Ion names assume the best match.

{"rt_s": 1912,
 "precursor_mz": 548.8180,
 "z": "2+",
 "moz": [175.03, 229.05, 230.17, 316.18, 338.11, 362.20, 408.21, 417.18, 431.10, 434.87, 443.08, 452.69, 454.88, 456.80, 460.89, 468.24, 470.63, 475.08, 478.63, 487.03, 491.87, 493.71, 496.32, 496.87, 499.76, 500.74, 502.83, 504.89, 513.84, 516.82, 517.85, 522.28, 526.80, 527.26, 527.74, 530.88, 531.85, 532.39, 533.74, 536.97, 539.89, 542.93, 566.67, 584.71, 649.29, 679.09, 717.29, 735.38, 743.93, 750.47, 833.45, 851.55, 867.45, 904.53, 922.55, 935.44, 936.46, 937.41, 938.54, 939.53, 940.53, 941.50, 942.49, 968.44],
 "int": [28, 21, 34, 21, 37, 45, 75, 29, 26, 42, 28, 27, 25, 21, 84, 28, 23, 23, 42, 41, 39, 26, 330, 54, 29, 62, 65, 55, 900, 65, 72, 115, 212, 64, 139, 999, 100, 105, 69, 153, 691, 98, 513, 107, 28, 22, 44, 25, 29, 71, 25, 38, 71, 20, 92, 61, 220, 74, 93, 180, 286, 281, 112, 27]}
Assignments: 175.03 -> y(1) | 735.38 -> y(7) | 362.20 -> b(1) | 649.29 -> b(4) | 750.47 -> b(5) | 851.55 -> b(6) | 922.55 -> b(7) | 229.05 -> y(2)-NH3 | 717.29 -> y(7)-H2O | 532.39 -> b(3)-H2O | 833.45 -> b(6)-H2O | 904.53 -> b(7)-H2O | 522.28 -> a(3) | 539.89 -> precursor-H2O(2+)
Candidates:
- [TMTpro]-GSTVTTAR (0.90)
Molecular formula: C39[13C]7H82N12[15N]2O16
Calculated monoisotopic mass: 1095.6209 Da
Error: +0.5 ppm
Bonds covered: 5 of 7
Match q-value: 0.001
Protein match: Mannose-1-phosphate guanylyltransferase / Phosphomannomutase (KY5_1117c, A0A291Q3S1)
Residues: 417-424
Taxon: Streptomyces formicae
Observed mass: 1095.621 Da
Order not shown by the fragments: S2-V4

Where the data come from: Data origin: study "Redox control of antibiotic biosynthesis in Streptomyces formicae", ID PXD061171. Species sampled: Streptomyces formicae. For digestion, trypsin was used. Instrument: Orbitrap Eclipse, CID. Fragment m/z values are accurate only to about 0.5.